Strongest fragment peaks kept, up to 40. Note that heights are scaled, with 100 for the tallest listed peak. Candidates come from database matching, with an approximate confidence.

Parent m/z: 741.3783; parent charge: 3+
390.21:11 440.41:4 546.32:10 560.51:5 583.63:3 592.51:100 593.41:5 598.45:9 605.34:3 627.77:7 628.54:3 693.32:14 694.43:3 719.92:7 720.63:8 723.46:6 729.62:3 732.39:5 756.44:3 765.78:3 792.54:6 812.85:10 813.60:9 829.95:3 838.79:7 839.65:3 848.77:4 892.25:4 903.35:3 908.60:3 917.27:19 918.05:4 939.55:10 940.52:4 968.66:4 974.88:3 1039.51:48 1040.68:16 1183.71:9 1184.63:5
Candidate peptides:
* KVVISAPSADAPM(+15.99)FVM(+15.99)GVNEK: secure, 98%
Mods: oxidation on M13 and oxidation on M16
Chemical formula: C97H160N24O31S2
Calculated monoisotopic mass: 2221.1123 Da
Intensity explained: 76%
Cleavages seen: 9 of 20
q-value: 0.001
Neutral mass: 2221.113 Da
Residues whose order the peaks leave open: K1-I4, S5-A6, P7-D10, P12-M13, G17-V18, N19-K21
Peaks accounted for: 390.21 is y3 | 440.41 is b4 | 546.32 is y5 | 592.51 is y10^2 | 598.45 is b6 | 627.77 is y11^2 | 693.32 is y6 | 694.43 is y6 isotope | 792.54 is y7 | 812.85 is y15^2 | 829.95 is b16-18^2 | 917.27 is b18^2 | 939.55 is y8 | 940.52 is y8 isotope | 968.66 is b10 | 1039.51 is b11 | 1040.68 is b11 isotope | 1183.71 is y10 | 1184.63 is y10 isotope

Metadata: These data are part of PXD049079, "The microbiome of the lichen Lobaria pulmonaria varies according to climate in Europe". The proteins underwent trypsin digestion. Fragmentation: CID; instrument: LTQ Orbitrap Elite. Low-resolution MS/MS; allow 0.5 m/z on fragment masses.